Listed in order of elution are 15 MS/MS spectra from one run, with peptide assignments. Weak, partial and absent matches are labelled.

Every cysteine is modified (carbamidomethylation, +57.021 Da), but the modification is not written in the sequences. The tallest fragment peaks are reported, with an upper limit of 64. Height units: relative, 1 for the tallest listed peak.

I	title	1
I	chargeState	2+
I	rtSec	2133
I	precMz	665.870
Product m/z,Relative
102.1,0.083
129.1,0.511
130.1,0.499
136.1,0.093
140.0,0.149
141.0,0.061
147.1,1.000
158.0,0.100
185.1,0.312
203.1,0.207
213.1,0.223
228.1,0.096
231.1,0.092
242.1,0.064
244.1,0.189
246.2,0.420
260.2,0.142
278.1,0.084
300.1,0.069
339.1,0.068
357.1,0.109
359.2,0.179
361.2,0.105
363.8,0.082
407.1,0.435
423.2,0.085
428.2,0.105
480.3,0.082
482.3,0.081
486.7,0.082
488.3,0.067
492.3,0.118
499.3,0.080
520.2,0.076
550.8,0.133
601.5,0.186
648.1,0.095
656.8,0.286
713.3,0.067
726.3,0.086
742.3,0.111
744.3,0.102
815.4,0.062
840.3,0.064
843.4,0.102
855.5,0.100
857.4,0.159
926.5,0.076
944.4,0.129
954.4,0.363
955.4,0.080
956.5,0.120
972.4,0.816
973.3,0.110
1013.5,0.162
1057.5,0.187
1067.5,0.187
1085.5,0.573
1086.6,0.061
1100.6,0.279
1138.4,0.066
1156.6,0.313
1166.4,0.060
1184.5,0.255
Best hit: ETSGVNRVELVK (confidence 0.99)
Modified residues: none
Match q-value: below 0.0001
Observed mass: 1329.725 Da
Explained peaks:
147.1  y1 +K
246.2  y2 +V
359.2  y3 +L
488.3  y4 +E
857.4  y7 +NRV
956.5  y8 +V
1013.5  y9 +G
1100.6  y10 +S
550.8  y10^2+
601.5  y11^2+ +T
231.1  b2 +ET
744.3  b7
843.4  b8 +V
972.4  b9 +E
486.7  b9^2+
1085.5  b10 +L
1184.5  b11 +V
129.1  y1-H2O
228.1  y2-H2O
840.3  y7-NH3
213.1  b2-H2O
300.1  b3-H2O
357.1  b4-H2O
954.4  b9-H2O
1067.5  b10-H2O
1166.4  b11-H2O
102.1  a1
203.1  a2
815.4  a8
944.4  a9
1057.5  a10
1156.6  a11
726.3  y6-NH3 or b7-H2O
656.8  precursor-H2O^2+
973.3  b9 13C
1086.6  b10 13C

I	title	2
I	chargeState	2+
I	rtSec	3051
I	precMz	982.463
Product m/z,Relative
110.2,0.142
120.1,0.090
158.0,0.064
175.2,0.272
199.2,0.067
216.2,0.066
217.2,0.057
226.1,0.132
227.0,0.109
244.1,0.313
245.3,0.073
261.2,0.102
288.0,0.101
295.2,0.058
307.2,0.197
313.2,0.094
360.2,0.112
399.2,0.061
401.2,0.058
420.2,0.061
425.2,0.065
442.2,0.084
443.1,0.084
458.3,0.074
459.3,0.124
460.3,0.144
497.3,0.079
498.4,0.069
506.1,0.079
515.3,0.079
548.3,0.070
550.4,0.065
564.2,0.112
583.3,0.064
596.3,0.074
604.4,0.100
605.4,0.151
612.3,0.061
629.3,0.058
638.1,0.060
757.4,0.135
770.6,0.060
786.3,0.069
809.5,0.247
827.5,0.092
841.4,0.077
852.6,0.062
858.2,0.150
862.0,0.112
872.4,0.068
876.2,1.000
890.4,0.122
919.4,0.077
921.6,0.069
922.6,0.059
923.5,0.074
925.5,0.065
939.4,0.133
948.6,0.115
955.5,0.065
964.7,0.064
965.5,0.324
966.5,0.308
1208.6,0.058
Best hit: NESEAPEPTHFEVHVGGK (confidence 0.99)
Modified residues: none
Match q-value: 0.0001
Observed mass: 1962.911 Da
Explained peaks:
261.2  y3 +GGK
360.2  y4 +V
497.3  y5 +H
596.3  y6 +V
872.4  y8 +FE
604.4  y11^2+ +PTH
925.5  y17^2+
244.1  b2 +NE
460.3  b4 +SE
757.4  b7 +APE
955.5  b9 +PT
226.1  b2-H2O
313.2  b3-H2O
442.2  b4-H2O
443.1  b4-NH3
216.2  a2
110.2  Imm-H
120.1  Imm-F

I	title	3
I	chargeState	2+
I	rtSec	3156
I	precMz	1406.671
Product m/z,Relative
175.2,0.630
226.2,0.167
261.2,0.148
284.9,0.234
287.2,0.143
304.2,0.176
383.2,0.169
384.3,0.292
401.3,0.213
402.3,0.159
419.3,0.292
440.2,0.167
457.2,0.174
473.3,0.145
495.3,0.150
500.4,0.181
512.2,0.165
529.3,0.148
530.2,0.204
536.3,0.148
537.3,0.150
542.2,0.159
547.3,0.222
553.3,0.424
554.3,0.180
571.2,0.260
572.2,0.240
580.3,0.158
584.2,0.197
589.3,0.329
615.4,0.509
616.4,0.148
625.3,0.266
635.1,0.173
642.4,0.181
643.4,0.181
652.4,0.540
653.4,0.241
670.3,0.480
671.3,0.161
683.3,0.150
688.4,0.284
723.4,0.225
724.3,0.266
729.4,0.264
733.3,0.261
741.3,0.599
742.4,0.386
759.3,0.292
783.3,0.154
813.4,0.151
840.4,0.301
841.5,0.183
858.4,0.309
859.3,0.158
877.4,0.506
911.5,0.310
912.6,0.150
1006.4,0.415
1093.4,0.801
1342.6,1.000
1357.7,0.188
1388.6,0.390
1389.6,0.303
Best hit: SAQNSTVAVASQPTITYSEGSGEQSANK (confidence 0.99)
Modified residues: none
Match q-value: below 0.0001
Observed mass: 2811.327 Da
Explained peaks:
261.2  y2 +NK
419.3  y4 +SA
547.3  y5 +Q
733.3  y7 +GE
877.4  y9 +GS
1006.4  y10 +E
1093.4  y11 +S
1357.7  y13 +TY
287.2  b3 +SAQ
589.3  b6 +NST
688.4  b7 +V
759.3  b8 +A
858.4  b9 +V
1342.6  b14
529.3  y5-H2O
530.2  y5-NH3
383.2  b4-H2O
571.2  b6-H2O
670.3  b7-H2O
741.3  b8-H2O
840.4  b9-H2O
911.5  b10-H2O
401.3  b4 or y4-H2O
912.6  b10-H2O 13C

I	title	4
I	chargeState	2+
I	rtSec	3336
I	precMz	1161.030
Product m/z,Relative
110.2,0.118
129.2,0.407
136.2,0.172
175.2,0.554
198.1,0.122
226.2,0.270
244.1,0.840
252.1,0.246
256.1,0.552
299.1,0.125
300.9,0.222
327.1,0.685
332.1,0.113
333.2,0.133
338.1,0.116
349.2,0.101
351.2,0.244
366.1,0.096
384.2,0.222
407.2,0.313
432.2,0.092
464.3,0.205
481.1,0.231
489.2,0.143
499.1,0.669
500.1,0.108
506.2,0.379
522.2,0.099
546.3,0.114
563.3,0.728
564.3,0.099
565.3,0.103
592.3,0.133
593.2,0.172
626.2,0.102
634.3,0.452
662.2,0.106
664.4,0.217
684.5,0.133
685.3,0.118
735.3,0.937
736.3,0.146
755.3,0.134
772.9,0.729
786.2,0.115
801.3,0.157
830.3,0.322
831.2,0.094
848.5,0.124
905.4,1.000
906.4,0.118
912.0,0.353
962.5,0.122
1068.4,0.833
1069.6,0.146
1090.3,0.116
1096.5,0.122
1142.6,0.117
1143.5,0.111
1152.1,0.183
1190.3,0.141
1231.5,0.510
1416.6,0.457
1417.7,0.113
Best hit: HNVIEAHGLCPACVEVEACR (confidence 0.90)
Modified residues: only the fixed ones
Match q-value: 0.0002
Observed mass: 2320.045 Da
Explained peaks:
175.2  y1 +R
634.3  y5
252.1  b2 +HN
351.2  b3 +V
464.3  b4 +I
593.2  b5 +E
664.4  b6 +A
801.3  b7 +H
333.2  b3-H2O
565.3  a5
1152.1  precursor-H2O^2+

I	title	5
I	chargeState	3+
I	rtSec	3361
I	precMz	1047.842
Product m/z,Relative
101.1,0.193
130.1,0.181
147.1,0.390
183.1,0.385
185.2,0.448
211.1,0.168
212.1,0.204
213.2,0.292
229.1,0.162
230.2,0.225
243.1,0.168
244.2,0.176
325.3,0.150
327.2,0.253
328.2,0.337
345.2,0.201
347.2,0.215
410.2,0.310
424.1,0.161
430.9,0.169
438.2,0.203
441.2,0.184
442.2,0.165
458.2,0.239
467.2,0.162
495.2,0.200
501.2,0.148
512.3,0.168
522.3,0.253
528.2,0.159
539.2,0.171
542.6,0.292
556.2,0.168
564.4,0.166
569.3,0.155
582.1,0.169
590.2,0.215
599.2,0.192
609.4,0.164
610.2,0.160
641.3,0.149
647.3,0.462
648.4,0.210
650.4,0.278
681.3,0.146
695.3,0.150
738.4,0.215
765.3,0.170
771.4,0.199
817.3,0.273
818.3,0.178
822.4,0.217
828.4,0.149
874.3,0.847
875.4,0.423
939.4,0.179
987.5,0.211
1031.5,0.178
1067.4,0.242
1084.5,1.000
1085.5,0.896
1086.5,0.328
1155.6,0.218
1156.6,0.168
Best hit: IVDSNNNAQQNNTQTQDTAPLGGLGNETVK (confidence 0.90)
Modified residues: none
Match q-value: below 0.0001
Observed mass: 3140.504 Da
Explained peaks:
147.1  y1 +K
347.2  y3 +TV
590.2  y5 +NE
647.3  y6 +G
817.3  y8 +GL
874.3  y9 +G
987.5  y10 +L
1155.6  y12 +AP
213.2  b2 +IV
328.2  b3 +D
828.4  b8
130.1  y1-NH3
229.1  y2-NH3
458.2  y4-H2O
939.4  b9-NH3
185.2  a2
1067.4  b10-NH3 or y11-NH3
1084.5  y11 or b10
648.4  y6 13C
818.3  y8 13C
875.4  y9 13C
1156.6  y12 13C

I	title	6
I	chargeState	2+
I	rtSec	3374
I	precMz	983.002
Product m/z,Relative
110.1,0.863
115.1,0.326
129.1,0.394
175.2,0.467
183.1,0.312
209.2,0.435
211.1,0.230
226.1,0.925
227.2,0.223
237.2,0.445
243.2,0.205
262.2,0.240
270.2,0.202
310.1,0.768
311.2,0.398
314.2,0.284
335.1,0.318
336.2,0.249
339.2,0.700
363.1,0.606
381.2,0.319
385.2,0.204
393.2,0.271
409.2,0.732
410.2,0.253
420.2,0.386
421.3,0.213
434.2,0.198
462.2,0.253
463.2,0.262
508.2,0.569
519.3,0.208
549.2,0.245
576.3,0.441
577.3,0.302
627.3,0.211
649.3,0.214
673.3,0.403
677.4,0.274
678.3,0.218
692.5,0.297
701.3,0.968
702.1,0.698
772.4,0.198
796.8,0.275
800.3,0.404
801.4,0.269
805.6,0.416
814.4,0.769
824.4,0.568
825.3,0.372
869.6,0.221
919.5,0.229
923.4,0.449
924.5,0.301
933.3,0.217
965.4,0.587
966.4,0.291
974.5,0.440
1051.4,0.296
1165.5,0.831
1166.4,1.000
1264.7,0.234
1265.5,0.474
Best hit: [-17.0265]-QVQPQHVNQVFTGVGTSR (confidence 0.99)
Modified residues: cyclisation to pyroglutamate on the N-terminus
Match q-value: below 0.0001
Observed mass: 1963.989 Da
Explained peaks:
175.2  y1 +R
262.2  y2 +S
363.1  y3 +T
420.2  y4 +G
519.3  y5 +V
576.3  y6 +G
677.4  y7 +T
824.4  y8 +F
923.4  y9 +V
462.2  y9^2+
1051.4  y10 +Q
1165.5  y11 +N
1264.7  y12 +V
211.1  b2 +[-17.0265]-QV
339.2  b3 +Q
701.3  b6 +PQH
800.3  b7 +V
692.5  y13-H2O^2+
183.1  a2
772.4  a7
110.1  Imm-H
801.4  b7 13C
825.3  y8 13C
924.5  y9 13C

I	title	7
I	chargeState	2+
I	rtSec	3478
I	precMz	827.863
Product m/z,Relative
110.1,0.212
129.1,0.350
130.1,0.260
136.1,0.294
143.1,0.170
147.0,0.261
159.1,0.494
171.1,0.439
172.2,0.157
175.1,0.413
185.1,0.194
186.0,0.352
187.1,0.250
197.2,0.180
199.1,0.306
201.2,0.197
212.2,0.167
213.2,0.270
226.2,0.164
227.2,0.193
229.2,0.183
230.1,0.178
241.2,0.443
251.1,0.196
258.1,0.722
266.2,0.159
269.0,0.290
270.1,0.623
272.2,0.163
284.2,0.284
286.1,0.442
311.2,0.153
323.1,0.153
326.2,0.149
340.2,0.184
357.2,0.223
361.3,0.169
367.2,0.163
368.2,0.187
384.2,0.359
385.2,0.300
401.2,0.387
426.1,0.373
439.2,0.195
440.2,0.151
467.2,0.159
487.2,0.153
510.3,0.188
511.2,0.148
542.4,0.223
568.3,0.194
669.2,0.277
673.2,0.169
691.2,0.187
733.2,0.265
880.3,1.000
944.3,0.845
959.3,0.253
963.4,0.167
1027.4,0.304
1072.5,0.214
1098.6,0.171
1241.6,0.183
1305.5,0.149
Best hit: WVDYM[+15.9949]PNPQM[+15.9949]WR (confidence 0.99)
Modified residues: oxidation on M5 and oxidation on M10
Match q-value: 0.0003
Observed mass: 1653.711 Da
Explained peaks:
175.1  y1 +R
361.3  y2 +W
733.2  y5 +PQM[+15.9949]
944.3  y7 +PN
286.1  b2 +WV
401.2  b3 +D
258.1  a2
136.1  Imm-Y

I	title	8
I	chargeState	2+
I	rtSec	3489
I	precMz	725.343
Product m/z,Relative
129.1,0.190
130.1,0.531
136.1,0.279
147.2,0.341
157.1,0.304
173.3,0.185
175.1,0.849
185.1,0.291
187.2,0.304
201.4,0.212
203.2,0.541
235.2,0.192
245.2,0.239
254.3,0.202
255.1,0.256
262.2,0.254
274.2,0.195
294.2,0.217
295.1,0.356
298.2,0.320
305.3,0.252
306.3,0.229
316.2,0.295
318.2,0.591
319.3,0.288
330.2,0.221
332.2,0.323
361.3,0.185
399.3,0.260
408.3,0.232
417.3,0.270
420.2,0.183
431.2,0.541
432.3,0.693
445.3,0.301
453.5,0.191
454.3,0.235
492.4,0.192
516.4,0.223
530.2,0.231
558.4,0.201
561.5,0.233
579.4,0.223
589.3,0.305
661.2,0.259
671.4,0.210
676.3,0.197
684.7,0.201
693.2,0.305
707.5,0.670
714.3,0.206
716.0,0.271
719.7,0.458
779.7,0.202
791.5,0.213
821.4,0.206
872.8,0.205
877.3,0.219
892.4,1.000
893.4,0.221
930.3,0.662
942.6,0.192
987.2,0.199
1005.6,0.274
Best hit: LSDEITDSPMVDK (confidence 0.99)
Modified residues: none
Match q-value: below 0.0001
Observed mass: 1448.671 Da
Explained peaks:
147.2  y1 +K
262.2  y2 +D
361.3  y3 +V
589.3  y5 +PM
676.3  y6 +S
791.5  y7 +D
892.4  y8 +T
1005.6  y9 +I
316.2  b3 +LSD
445.3  b4 +E
558.4  b5 +I
129.1  y1-H2O
245.2  y2-NH3
298.2  b3-H2O
173.3  a2
417.3  a4
893.4  y8 13C

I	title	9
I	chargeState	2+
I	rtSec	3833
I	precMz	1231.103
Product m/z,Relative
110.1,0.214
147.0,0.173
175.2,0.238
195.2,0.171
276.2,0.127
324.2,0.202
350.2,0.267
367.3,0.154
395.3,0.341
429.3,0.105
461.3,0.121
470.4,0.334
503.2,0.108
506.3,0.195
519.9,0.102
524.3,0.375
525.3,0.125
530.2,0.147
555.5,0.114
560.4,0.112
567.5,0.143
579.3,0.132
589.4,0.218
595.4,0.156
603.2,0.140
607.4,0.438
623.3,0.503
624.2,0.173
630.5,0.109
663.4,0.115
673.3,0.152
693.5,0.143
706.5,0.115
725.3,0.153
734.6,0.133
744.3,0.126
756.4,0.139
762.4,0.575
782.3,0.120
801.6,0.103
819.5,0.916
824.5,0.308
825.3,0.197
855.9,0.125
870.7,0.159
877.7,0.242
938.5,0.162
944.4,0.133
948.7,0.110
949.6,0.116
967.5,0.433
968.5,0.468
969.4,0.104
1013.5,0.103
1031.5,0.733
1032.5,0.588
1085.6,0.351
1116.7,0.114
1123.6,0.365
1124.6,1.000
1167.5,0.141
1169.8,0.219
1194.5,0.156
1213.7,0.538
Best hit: SLGHEVTGSDANVYPPM[+15.9949]STLLEK (confidence 0.90)
Modified residues: oxidation on M17
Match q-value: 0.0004
Observed mass: 2460.191 Da
Explained peaks:
147.0  y1 +K
276.2  y2 +E
603.2  y5 +TLL
1031.5  y9
1194.5  y10 +Y
395.3  b4
524.3  b5 +E
623.3  b6 +V
673.3  y6-NH3
1013.5  y9-H2O
506.3  b5-H2O
706.5  b7-H2O
367.3  a4
595.4  a6
110.1  Imm-H
525.3  b5 13C
624.2  b6 13C
1032.5  y9 13C

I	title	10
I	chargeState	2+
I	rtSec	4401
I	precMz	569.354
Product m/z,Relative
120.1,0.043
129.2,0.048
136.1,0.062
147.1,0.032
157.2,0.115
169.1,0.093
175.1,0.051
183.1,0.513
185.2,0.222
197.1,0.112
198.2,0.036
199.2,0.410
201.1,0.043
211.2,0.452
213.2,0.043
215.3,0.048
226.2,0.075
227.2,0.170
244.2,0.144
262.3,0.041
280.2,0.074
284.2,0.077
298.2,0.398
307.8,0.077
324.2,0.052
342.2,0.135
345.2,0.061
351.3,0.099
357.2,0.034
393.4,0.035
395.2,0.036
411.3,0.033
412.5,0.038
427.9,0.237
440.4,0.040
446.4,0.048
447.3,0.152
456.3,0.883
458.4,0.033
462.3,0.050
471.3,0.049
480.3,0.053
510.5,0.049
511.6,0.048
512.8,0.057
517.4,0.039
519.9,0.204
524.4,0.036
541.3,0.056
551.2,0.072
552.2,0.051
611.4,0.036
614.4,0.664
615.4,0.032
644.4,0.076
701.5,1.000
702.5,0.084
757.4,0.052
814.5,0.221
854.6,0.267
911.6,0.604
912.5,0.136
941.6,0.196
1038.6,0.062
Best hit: LLPLSPASLAR (confidence 0.99)
Modified residues: none
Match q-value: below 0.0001
Observed mass: 1136.693 Da
Explained peaks:
175.1  y1 +R
446.4  y4 +SLA
517.4  y5 +A
614.4  y6 +P
307.8  y6^2+
701.5  y7 +S
351.3  y7^2+
814.5  y8 +L
911.6  y9 +P
456.3  y9^2+
512.8  y10^2+ +L
227.2  b2 +LL
324.2  b3 +P
524.4  b5 +LS
157.2  y1-H2O
447.3  y9-H2O^2+
199.2  a2
342.2  y3-NH3 or y7-H2O^2+
615.4  y6 13C
702.5  y7 13C
912.5  y9 13C

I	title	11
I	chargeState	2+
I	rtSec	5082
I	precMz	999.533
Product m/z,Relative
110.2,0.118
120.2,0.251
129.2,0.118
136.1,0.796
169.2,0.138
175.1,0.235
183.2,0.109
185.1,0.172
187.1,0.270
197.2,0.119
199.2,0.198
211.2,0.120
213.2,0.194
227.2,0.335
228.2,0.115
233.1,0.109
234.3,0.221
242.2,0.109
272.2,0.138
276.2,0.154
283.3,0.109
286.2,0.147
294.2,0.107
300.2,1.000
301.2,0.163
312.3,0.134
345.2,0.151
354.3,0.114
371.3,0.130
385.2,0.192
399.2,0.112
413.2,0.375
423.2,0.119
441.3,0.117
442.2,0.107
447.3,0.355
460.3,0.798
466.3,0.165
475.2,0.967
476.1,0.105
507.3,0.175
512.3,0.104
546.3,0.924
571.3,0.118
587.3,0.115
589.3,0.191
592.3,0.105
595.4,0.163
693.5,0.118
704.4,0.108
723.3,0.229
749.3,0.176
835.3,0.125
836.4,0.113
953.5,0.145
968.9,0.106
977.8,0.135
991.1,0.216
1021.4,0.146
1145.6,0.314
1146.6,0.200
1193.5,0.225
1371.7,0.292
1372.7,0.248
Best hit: GELLVDPEPVLIQEYQR (confidence 0.65) or GELLVDPEPVLLQEYQR (confidence 0.35)
I/L variants: identical fragment masses.
Observed mass: 1997.051 Da
Explained peaks for the first candidate:
175.1  y1 +R
466.3  y3 +YQ
595.4  y4 +E
723.3  y5 +Q
836.4  y6 +I
1145.6  y9 +PVL
1371.7  y11 +PE
187.1  b2 +GE
300.2  b3 +L
413.2  b4 +L
512.3  b5 +V
835.3  b8-H2O
272.2  a3
385.2  a4
136.1  Imm-Y
1146.6  y9 13C
1372.7  y11 13C

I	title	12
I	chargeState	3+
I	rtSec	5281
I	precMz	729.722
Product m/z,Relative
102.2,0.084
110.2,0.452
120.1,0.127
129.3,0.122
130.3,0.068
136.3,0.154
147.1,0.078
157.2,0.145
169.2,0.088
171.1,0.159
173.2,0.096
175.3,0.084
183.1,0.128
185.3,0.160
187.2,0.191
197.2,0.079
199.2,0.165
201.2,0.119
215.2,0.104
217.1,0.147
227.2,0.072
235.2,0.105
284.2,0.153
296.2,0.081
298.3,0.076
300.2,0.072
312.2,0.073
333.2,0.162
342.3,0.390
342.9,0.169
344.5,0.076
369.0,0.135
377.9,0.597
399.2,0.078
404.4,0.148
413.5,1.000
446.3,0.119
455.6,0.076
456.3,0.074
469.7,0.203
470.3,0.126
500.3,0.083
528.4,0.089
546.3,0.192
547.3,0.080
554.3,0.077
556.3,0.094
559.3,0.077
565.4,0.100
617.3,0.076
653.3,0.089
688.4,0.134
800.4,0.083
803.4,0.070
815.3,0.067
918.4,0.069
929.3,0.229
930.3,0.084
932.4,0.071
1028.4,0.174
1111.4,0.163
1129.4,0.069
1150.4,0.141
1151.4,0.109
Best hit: HPVVIHAALVSMEDELLGEK (confidence 0.99)
Modified residues: none
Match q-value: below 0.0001
Observed mass: 2186.144 Da
Explained peaks:
147.1  y1 +K
333.2  y3 +GE
446.3  y4 +L
559.3  y5 +L
688.4  y6 +E
344.5  y6^2+
803.4  y7 +D
932.4  y8 +E
1150.4  y10 +SM
235.2  b2 +HP
546.3  b5 +VVI
342.3  b6^2+ +H
377.9  b7^2+ +A
413.5  b8^2+ +A
815.3  b15^2+
918.4  y17-H2O^2+
528.4  b5-H2O
217.1  b2-H2O or b4^2+
110.2  Imm-H
547.3  b5 13C
1151.4  y10 13C

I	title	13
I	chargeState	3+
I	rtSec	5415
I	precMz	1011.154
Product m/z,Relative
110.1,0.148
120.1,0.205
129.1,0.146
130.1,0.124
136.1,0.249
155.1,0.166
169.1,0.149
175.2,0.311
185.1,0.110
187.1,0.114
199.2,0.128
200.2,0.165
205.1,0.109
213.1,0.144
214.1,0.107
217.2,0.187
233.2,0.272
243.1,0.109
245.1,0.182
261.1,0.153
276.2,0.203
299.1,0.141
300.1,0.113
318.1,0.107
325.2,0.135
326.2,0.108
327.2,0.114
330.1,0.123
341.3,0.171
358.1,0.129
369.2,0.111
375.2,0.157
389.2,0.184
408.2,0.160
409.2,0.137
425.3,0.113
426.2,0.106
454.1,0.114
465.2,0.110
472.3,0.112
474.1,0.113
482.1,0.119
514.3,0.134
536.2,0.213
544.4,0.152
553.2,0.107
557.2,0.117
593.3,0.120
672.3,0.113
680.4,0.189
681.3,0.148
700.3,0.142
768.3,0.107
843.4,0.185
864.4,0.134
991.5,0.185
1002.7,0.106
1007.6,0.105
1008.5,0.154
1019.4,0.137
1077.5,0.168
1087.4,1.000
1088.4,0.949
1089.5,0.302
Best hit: FGSTLGHYGVGYGPYM[+15.9949]QLPFYGSFTLR (confidence 0.90)
Modified residues: oxidation on M16
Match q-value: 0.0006
Observed mass: 3030.440 Da
Explained peaks:
175.2  y1 +R
389.2  y3 +TL
536.2  y4 +F
680.4  y6 +GS
843.4  y7 +Y
1087.4  y9 +PF
544.4  y9^2+
205.1  b2 +FG
700.3  b7
1019.4  b10 +YGV
187.1  b2-H2O
375.2  b4-H2O
110.1  Imm-H
120.1  Imm-F
136.1  Imm-Y

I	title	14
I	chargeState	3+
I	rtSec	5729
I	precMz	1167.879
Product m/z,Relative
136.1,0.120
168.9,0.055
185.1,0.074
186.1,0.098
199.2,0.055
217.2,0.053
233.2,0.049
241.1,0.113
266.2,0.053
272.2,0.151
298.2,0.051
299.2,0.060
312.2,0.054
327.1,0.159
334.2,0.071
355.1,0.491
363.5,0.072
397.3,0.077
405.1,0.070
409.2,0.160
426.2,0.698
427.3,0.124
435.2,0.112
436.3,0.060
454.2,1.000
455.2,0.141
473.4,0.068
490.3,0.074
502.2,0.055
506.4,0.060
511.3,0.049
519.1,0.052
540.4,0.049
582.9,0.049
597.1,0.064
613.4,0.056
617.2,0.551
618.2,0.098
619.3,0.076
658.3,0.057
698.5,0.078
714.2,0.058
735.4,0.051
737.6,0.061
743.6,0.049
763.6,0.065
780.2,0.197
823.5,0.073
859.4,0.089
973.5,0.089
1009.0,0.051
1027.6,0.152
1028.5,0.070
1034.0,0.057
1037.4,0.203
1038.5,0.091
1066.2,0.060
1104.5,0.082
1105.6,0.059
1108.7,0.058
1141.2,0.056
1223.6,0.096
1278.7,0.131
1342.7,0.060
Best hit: [-17.0265]-QENVYYYITTLNENYHMPAM[+15.9949]PAGAEEGIRK (confidence 0.80) or [-17.0265]-QENVYYYITTLNENYHM[+15.9949]PAMPAGAEEGIRK (confidence 0.10)
Same sequence; the site is what is uncertain.
Observed mass: 3500.615 Da
Explained peaks for the first candidate:
473.4  y4
859.4  y8
1027.6  y10 +PA
1342.7  y13 +PAM[+15.9949]
1009.0  y18^2+
1066.2  y19^2+ +N
1223.6  y22^2+ +TTL
241.1  b2 +[-17.0265]-QE
355.1  b3 +N
454.2  b4 +V
617.2  b5 +Y
780.2  b6 +Y
327.1  a3
426.2  a4
136.1  Imm-Y
455.2  b4 13C
618.2  b5 13C
1028.5  y10 13C

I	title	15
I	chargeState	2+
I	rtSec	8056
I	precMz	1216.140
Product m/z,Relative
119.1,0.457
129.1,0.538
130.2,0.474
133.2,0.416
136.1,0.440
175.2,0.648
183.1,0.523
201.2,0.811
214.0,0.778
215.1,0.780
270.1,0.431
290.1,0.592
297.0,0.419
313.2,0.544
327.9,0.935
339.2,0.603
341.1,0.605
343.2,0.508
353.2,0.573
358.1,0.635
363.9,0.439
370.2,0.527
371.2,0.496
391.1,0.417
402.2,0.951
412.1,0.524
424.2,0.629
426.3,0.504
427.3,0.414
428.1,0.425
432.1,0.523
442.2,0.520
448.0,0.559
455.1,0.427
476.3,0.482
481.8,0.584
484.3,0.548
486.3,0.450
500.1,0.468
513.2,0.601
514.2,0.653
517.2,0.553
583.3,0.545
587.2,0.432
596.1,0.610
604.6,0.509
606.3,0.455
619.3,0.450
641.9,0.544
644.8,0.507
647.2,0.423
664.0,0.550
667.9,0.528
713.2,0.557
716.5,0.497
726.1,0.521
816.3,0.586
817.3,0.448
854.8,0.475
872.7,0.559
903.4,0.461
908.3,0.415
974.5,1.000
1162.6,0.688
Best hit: NVNADMATGEIEVLASSLTIINR (confidence 0.90)
Modified residues: none
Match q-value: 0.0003
Observed mass: 2430.265 Da
Explained peaks:
175.2  y1 +R
402.2  y3 +IN
816.3  y7
903.4  y8 +S
974.5  y9 +A
214.0  b2 +NV
327.9  b3 +N
514.2  b5 +AD

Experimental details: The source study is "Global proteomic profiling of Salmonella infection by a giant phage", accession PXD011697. The analysed material came from Salmonella phage SPN3US. Sample details: material: cells; medium: M9CA medium with glucose. Proteins were cut into peptides with trypsin. Measured on Orbitrap Fusion Lumos. MS2 resolution: low (0.5 m/z tolerance).